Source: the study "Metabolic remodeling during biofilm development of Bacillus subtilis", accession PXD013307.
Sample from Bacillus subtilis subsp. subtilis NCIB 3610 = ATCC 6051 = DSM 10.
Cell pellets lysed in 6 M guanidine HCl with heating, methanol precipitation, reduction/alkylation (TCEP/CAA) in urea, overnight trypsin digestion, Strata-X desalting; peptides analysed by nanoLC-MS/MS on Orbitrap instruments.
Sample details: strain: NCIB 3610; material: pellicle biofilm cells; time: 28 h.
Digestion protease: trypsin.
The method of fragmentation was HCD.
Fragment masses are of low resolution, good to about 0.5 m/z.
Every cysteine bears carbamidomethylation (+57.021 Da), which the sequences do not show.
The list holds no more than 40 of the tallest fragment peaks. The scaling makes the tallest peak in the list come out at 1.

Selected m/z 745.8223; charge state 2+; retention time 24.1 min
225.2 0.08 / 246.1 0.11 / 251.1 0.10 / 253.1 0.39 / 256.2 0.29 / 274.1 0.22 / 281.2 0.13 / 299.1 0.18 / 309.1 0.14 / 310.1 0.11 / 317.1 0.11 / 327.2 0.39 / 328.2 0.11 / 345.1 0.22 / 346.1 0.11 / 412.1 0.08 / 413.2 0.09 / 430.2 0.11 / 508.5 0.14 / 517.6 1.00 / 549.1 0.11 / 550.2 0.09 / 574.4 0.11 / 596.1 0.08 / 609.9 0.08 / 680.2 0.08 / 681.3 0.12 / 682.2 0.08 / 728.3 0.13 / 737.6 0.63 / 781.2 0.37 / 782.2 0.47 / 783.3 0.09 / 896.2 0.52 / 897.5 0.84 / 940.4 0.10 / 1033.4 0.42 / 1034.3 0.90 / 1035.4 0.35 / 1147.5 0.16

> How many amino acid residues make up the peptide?
A total of 13 residues.

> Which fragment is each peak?
y4	549.1
y5 +M	680.2
y6 +T	781.2
y7 +D	896.2
y8 +H	1033.4
y8^2+	517.6
y12^2+	681.3
b3 +EGS	274.1
b4 +A	345.1
b3-H2O	256.2
a3	246.1
a4	317.1
a5	430.2
precursor-NH3^2+	737.6

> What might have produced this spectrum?
EGSAIHDTMNMER
Confidence: 0.99
Other contenders: none close

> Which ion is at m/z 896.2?
For m/z 896.2, the assignment is y7: the last 7 residues (DTMNMER), charge 1+.

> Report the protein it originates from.
UDP-glucose 6-dehydrogenase TuaD (tuaD, O32271), residues 156 to 168.